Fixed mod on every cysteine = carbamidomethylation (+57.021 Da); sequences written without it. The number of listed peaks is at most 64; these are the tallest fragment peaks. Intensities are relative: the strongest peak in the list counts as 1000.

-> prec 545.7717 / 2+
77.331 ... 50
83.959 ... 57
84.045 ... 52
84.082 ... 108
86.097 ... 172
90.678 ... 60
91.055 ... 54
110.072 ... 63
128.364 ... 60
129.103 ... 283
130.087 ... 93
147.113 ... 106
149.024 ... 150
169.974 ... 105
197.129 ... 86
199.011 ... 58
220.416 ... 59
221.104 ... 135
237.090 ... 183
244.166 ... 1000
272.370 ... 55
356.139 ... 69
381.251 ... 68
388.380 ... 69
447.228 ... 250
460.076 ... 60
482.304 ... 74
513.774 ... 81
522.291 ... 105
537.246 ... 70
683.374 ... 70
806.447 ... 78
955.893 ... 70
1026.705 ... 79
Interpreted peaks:
y1 +K 147.113
y2 +P 244.166
y7 806.447
b3 +M(ox)HA 356.139
y1-H2O 129.103
y1-NH3 130.087
b2-CH4SO 221.104
parent-CH4SO 2+ 513.774
Q-NH3 immonium 84.045
K-NH3 immonium 84.082
L/I immonium 86.097
H immonium 110.072
Rank 1: M(ox)HAQSYLPK
Match confidence: 98%
Not ruled out: none
Formula: C48H75N13O14S | Calculated mass: 1089.5277 Da | Precursor mass error: +1.0 ppm | Intensity explained: 54% | Protein match: Zinc protease PqqE (pqqE, O25656) | Residues: 24-32 | Taxon: Helicobacter pylori | Measured neutral mass: 1089.529 Da | Stretches of unproven order: M1-H2, Q4-L7

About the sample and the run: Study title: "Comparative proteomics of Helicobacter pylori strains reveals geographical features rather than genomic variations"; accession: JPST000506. Experimental condition: organism: Helicobacter pylori. Enzymatic digestion was performed using trypsin.